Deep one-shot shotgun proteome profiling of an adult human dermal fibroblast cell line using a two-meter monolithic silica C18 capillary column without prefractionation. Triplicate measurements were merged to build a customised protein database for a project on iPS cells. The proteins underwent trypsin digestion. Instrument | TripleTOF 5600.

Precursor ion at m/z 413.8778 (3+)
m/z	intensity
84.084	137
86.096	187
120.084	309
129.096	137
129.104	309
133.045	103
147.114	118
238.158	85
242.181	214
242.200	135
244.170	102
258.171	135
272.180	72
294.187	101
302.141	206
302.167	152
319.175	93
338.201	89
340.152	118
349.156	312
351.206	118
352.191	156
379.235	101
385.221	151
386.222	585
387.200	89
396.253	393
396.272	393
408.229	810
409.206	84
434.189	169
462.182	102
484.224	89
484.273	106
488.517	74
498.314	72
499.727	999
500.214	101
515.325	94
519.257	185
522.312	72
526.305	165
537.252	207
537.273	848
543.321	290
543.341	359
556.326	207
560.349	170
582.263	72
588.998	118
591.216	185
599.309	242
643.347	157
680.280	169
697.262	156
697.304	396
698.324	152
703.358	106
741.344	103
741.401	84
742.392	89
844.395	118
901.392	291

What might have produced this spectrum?
KIPGFC[+57.0215]EGGFK - 0.99

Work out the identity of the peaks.
y1 = 147.114, y2 = 294.187, y3 = 351.206, y4 = 408.229, y5 = 537.273, y6 = 697.304, y6^2+ = 349.156, y8 = 901.392, y9^2+ = 499.727, b5 = 543.341, b6 = 703.358, b6^2+ = 352.191, y1-H2O = 129.104, y5-H2O = 519.257, y6-NH3 = 680.280, y6-H2O^2+ = 340.152, b4-NH3 = 379.235, b5-NH3 = 526.305, internal PGFC[+57.0215] = 462.182, Imm-L/I = 86.096, Imm-F = 120.084, Imm-C(cam) = 133.045

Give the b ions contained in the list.
b5 and b6.

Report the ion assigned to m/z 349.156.
The annotation at m/z 349.156 is y6^2+, which stands for the last 6 residues (CEGGFK), charge 2+.

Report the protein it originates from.
Serine incorporator 3 (SERINC3, Q13530), residues 67 to 77.